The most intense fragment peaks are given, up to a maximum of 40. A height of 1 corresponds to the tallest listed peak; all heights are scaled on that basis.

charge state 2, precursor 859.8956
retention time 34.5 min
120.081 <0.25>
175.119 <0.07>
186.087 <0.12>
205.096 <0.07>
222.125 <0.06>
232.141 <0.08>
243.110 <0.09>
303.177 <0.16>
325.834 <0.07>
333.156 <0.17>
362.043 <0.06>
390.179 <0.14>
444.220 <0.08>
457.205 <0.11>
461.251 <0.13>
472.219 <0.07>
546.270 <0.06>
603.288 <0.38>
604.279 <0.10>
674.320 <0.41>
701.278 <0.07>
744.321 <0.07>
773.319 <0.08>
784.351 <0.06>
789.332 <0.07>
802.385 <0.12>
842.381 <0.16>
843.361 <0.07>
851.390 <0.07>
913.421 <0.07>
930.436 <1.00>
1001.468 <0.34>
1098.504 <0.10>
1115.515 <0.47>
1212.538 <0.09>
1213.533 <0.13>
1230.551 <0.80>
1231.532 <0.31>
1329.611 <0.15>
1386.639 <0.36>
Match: FGQGVDNAAGQAGNEAGR
Estimated probability: 99%
Chemical formula: C69H107N25O27
Calculated mass: 1717.7768 Da
Error: -0.1 ppm
Matched intensity: 86%
Backbone bonds with an ion: 14 of 17
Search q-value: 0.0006
From protein: Suprabasin (SBSN, Q6UWP8)
Taxon: Homo sapiens
Neutral mass: 1717.777 Da
Order not shown by the fragments: F1-G2, A9-G10, N14-E15
Peaks accounted for:
- 175.119: y1
- 232.141: y2
- 303.177: y3
- 546.270: y5
- 603.288: y6
- 674.320: y7
- 802.385: y8
- 930.436: y10
- 1001.468: y11
- 1115.515: y12
- 1230.551: y13
- 1329.611: y14
- 1386.639: y15
- 205.096: b2
- 333.156: b3
- 390.179: b4
- 604.279: b6
- 913.421: y10-NH3
- 457.205: y10-NH3(2+)
- 1212.538: y13-H2O
- 1213.533: y13-NH3
- 472.219: b5-NH3
- 701.278: b7-NH3
- 842.381: b9-H2O
- 843.361: b9-NH3
- 1098.504: b12-H2O
- 851.390: precursor-NH3(2+)
- 186.087: internal-GQ
- 243.110: internal-GQG
- 120.081: imm F

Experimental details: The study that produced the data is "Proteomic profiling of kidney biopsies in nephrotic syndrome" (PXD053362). Taxon: Homo sapiens. Sample details: material: laser-microdissected kidney biopsy tissue (FFPE); clinical group: idiopathic nephrotic syndrome. The sample was digested using trypsin. The mass spectrometer used was Orbitrap Exploris 480, with HCD as the fragmentation method.